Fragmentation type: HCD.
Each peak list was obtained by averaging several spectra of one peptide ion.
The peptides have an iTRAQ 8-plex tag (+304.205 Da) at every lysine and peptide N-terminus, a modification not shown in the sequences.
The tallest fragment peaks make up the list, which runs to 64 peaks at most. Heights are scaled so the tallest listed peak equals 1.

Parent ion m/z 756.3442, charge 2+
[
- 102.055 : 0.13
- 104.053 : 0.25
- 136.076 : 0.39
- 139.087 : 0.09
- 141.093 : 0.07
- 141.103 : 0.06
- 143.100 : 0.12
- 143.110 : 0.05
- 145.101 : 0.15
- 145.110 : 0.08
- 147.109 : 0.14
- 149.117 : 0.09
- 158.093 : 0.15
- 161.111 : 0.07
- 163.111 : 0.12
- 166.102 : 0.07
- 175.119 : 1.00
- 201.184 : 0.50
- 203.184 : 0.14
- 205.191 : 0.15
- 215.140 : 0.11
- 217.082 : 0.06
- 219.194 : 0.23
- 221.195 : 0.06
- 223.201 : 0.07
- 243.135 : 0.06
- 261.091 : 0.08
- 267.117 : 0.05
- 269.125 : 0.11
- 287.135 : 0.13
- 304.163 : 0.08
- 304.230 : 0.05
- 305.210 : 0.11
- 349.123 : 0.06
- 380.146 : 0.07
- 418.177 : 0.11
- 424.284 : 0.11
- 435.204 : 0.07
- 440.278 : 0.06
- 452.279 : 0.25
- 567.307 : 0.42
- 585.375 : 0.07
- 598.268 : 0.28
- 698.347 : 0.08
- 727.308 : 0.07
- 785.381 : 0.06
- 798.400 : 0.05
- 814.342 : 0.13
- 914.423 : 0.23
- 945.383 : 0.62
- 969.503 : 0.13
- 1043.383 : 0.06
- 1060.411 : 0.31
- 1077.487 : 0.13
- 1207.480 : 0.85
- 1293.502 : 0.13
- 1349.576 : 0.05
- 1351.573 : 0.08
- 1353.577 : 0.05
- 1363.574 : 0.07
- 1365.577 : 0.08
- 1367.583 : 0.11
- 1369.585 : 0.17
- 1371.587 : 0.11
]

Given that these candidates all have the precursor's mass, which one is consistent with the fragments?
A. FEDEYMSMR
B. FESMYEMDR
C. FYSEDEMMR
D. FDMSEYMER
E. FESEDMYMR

Choose D, FDMSEYMER. Ion types: b and y; matched: 3 for A, 3 for B, 3 for C, 14 for D and 3 for E.

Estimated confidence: 0.99
Labelled peaks:
175.119	y_1
304.163	y_2
435.204	y_3
598.268	y_4
727.308	y_5
814.342	y_6
945.383	y_7
1060.411	y_8
452.279	b_1
567.307	b_2
698.347	b_3
785.381	b_4
914.423	b_5
1077.487	b_6
158.093	y_1-NH3
287.135	y_2-NH3
418.177	y_3-NH3
1043.383	y_8-NH3
424.284	a_1
217.082	internal SE
261.091	internal ME
380.146	internal SEY
102.055	immonium E
104.053	immonium M
136.076	immonium Y
305.210	whole tag